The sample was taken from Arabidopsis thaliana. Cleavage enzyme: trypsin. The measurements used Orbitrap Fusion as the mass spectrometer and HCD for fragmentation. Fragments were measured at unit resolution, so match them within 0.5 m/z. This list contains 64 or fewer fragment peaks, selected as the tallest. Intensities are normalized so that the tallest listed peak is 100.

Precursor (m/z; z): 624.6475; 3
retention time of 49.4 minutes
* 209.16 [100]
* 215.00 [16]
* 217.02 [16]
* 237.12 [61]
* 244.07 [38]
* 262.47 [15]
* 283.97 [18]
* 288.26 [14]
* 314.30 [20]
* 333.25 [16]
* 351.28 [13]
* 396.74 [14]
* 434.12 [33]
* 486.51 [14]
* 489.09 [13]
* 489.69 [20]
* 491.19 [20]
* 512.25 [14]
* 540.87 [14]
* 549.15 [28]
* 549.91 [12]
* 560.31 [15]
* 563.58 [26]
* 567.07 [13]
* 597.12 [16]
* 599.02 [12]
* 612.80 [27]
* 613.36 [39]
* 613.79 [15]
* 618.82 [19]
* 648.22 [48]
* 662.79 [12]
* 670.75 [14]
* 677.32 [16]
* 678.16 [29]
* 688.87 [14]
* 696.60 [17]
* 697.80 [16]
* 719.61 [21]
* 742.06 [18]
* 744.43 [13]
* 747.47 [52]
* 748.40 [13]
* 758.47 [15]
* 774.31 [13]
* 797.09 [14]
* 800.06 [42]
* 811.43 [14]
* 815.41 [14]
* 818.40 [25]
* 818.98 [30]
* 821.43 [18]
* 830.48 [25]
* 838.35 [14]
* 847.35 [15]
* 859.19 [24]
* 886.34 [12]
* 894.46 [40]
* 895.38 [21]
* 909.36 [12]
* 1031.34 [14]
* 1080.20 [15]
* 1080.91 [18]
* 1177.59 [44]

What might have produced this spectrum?
* HVNTDKPWFVVDATDK (high, 99%)

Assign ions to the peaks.
209.16 -> a(2), 237.12 -> b(2), 351.28 -> b(3), 396.74 -> b(7)^2, 434.12 -> y(4), 489.69 -> b(8)^2, 540.87 -> y(9)^2, 549.15 -> y(5), 563.58 -> b(9)^2, 567.07 -> b(5), 612.80 -> b(10)^2, 618.82 -> precursor-18^3, 648.22 -> y(6), 662.79 -> b(11)^2, 677.32 -> b(6)-18, 747.47 -> y(7), 748.40 -> y(7) 13C, 774.31 -> b(7)-18, 797.09 -> b(14)-18^2, 818.40 -> y(14)^2, 894.46 -> y(8), 895.38 -> y(8) 13C, 1177.59 -> y(10)

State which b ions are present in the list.
b2, b3, b5, b7, b8, b9, b10 and b11.

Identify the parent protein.
Large ribosomal subunit protein uL13c (RPL13, Q9SYL9), residues 98 to 113.

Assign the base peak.
The peak at m/z 209.16 comes from a(2), that is, the first 2 residues (HV), charge 1+, minus CO.

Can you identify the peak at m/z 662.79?
m/z: 662.79 | Ion: b(11)^2 | Description: the first 11 residues (HVNTDKPWFVV), charge 2+